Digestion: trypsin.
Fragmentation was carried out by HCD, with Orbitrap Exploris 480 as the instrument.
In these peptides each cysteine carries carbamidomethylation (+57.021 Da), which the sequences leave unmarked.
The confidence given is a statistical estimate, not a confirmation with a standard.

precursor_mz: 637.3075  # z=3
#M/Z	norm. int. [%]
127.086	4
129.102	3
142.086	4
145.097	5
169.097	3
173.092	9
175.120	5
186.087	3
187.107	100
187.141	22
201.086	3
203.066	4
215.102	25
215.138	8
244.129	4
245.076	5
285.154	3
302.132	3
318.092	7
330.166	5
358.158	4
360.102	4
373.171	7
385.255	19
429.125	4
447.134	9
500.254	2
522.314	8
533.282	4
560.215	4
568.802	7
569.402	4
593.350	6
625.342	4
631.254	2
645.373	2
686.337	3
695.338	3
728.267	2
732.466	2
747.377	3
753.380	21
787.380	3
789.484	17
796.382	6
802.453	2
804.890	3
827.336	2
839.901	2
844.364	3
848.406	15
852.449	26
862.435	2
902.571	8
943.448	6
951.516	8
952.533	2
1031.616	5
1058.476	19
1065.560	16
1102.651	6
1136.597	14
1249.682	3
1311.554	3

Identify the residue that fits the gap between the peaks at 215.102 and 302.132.
For a gap of 87.030, the match is serine (S), with residue mass 87.032.

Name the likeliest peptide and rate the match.
DVSDDELANVVCAHPLR
Match probability: 0.99

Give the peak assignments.
| m/z | ion |
|---|---|
| 175.120 | y1 |
| 186.087 | int AN |
| 187.107 | a2 |
| 203.066 | int SD |
| 215.102 | b2 |
| 245.076 | int DE |
| 285.154 | int ANV |
| 302.132 | b3 |
| 318.092 | int SDD |
| 358.158 | int DEL |
| 360.102 | int DDE |
| 385.255 | y3 |
| 447.134 | int SDDE |
| 522.314 | y4 |
| 533.282 | y9++ |
| 568.802 | y10++ |
| 593.350 | y5 |
| 625.342 | y11++ |
| 747.377 | y13++ |
| 753.380 | y6 |
| 796.382 | y14-NH3++ |
| 804.890 | y14++ |
| 827.336 | b8-H2O |
| 839.901 | y15-NH3++ |
| 848.406 | y15++ |
| 852.449 | y7 |
| 951.516 | y8 |
| 1065.560 | y9 |
| 1136.597 | y10 |
| 1249.682 | y11 |
Likely interfering peptide: TAAEIGYPVLIK, 2+, precursor 637.87. Ions: b2 173.092, b3 244.129, b4 373.171, y5 569.402, y6 732.466, y7 789.484, y8 902.571, y9 1031.616, y10 1102.651